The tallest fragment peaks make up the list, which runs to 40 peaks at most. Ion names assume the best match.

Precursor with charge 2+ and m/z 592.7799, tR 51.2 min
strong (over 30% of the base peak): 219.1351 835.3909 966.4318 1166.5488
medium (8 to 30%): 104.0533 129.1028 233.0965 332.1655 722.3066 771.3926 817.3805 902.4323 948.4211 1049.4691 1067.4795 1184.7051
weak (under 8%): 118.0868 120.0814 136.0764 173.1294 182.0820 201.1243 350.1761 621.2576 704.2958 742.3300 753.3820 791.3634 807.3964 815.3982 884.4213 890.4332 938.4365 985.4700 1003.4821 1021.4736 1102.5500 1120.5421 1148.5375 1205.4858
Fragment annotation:
| m/z | ion |
|---|---|
| 118.0868 | y_1 +V |
| 219.1351 | y_2 +T |
| 350.1761 | y_3 +M |
| 621.2576 | b_5 |
| 722.3066 | b_6 +T |
| 835.3909 | b_7 +L |
| 966.4318 | b_8 +M |
| 1067.4795 | b_9 +T |
| 201.1243 | y_2-H2O |
| 332.1655 | y_3-H2O |
| 704.2958 | b_6-H2O |
| 771.3926 | b_7-CH4SO |
| 817.3805 | b_7-H2O |
| 902.4323 | b_8-CH4SO |
| 948.4211 | b_8-H2O |
| 1003.4821 | b_9-CH4SO |
| 1049.4691 | b_9-H2O |
| 807.3964 | a_7 |
| 938.4365 | a_8 |
| 233.0965 | internal-MT |
| 104.0533 | immonium M |
Matches:
#1 KTM(+15.99)EDTLMTV (confidence 99%)
Formula: C48H85N11O19S2 | Calculated mass: 1183.5465 Da | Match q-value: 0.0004 | From protein: Arfaptin-2 (ARFIP2, P53365) | Residues: 216-225 | Observed mass: 1183.545 Da | Residues the ladder does not order: K1-D5

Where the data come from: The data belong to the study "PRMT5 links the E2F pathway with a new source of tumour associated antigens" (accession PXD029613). The origin of the sample is Homo sapiens. Experimental condition: strain: HCT116; material: colon cancer cells. A protease was not used on the sample before the peptides were measured. Measured on Orbitrap Fusion Lumos.